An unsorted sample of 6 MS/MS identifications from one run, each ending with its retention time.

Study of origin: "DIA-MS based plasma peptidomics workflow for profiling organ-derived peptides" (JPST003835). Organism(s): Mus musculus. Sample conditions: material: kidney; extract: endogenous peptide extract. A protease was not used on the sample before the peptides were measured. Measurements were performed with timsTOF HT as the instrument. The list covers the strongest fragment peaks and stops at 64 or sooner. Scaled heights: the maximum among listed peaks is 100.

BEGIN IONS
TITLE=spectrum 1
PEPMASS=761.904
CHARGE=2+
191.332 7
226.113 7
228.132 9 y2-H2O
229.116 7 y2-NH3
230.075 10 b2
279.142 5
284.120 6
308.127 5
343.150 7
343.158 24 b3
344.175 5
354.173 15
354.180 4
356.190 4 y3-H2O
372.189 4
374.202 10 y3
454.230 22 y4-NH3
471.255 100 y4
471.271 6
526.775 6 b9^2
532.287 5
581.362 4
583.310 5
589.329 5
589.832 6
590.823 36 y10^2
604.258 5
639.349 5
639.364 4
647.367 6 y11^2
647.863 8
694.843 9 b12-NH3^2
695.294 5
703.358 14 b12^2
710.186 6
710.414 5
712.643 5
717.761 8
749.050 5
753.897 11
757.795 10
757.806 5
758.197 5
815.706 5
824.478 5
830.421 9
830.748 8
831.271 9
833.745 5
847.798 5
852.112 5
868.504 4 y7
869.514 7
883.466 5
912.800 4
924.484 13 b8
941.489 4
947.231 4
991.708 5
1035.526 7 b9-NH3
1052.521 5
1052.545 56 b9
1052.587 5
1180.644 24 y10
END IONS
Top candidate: NDLPSQRIQPQQV - secure, 99%
Recorded at 18.5 min

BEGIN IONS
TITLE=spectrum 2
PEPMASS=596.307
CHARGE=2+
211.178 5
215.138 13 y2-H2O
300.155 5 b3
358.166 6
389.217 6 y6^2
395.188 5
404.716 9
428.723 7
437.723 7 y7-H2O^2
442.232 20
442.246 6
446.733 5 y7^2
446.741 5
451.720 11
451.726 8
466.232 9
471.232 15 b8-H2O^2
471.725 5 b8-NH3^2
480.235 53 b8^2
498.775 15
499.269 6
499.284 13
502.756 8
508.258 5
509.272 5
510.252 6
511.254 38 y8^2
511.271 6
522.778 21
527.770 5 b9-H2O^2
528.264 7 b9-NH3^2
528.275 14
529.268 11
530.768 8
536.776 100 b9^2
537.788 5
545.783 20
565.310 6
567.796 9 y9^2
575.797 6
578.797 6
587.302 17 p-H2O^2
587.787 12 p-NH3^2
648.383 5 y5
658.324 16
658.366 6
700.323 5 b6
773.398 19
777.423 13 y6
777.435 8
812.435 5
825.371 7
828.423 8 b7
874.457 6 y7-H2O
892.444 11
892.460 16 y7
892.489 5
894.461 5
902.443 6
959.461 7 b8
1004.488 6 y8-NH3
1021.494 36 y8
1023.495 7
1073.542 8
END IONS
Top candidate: GLEDERKMLT - secure, 99%
Recorded at 15.3 min

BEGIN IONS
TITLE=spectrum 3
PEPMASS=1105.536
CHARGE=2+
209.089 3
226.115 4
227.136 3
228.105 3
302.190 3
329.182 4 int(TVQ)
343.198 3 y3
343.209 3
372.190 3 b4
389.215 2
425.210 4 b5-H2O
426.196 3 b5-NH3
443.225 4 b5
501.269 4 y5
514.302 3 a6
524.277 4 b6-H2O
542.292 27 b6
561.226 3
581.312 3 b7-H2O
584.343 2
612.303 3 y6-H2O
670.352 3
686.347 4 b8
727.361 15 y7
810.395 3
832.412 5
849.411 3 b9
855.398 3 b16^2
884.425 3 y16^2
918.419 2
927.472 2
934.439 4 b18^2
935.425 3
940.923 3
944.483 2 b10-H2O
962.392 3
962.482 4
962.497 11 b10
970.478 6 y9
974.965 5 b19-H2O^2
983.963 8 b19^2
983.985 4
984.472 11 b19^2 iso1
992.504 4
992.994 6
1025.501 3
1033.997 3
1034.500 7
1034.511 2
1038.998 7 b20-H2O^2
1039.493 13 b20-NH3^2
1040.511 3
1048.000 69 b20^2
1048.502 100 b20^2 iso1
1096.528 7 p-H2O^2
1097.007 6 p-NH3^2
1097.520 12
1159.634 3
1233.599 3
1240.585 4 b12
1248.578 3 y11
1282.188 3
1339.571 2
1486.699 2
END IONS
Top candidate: VNTGAVGSYIYDKDPEGTVQP - secure, 99%
Recorded at 27.2 min

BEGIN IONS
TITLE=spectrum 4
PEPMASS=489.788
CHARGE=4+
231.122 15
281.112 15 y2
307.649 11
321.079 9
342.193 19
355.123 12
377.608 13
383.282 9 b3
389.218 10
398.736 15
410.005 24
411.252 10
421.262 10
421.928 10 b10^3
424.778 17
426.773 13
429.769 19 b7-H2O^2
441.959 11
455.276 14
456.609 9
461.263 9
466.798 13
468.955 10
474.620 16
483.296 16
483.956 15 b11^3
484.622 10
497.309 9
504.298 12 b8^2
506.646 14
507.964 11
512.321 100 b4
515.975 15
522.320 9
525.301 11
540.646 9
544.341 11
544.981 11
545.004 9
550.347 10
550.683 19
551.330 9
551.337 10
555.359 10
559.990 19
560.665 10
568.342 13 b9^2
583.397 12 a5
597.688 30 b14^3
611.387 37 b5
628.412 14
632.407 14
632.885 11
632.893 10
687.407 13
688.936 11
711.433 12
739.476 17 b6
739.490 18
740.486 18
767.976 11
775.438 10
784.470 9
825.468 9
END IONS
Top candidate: RLLEVKHMKKWILDF - secure, 99%
Recorded at 31.6 min

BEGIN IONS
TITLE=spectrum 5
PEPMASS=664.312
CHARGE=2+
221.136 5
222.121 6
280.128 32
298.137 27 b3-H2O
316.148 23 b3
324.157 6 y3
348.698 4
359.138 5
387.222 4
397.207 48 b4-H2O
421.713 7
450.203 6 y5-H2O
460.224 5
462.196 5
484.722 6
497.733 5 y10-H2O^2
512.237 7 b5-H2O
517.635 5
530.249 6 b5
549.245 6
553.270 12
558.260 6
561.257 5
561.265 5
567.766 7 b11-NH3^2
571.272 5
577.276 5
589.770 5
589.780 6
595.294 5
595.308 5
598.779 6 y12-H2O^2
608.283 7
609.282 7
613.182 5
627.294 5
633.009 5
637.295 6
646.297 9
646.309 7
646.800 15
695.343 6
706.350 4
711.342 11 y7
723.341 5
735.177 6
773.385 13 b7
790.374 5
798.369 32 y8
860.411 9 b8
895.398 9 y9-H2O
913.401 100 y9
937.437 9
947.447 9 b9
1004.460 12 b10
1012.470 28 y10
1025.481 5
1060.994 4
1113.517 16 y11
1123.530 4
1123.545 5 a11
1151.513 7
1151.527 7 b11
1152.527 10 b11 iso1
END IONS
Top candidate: (ac)-ATTVDSRSSGFTG - secure, 99%
Recorded at 17.7 min

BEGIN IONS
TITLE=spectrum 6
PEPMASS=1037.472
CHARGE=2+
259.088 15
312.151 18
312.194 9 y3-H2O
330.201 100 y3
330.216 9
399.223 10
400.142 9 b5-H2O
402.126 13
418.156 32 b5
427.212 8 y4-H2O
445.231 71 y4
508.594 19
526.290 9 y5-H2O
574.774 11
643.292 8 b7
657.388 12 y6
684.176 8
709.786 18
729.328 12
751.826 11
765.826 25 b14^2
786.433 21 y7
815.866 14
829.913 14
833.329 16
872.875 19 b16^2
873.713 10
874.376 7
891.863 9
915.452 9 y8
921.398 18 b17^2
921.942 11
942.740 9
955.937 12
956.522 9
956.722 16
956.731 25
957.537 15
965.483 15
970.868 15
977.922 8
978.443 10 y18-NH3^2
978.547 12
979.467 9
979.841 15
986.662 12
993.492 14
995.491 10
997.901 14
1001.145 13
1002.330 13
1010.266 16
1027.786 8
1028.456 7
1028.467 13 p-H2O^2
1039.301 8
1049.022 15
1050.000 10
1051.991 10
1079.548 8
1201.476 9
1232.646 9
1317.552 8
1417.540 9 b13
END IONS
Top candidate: TGSGDPKEEEEEELVDPLT - secure, 99%
Recorded at 28.6 min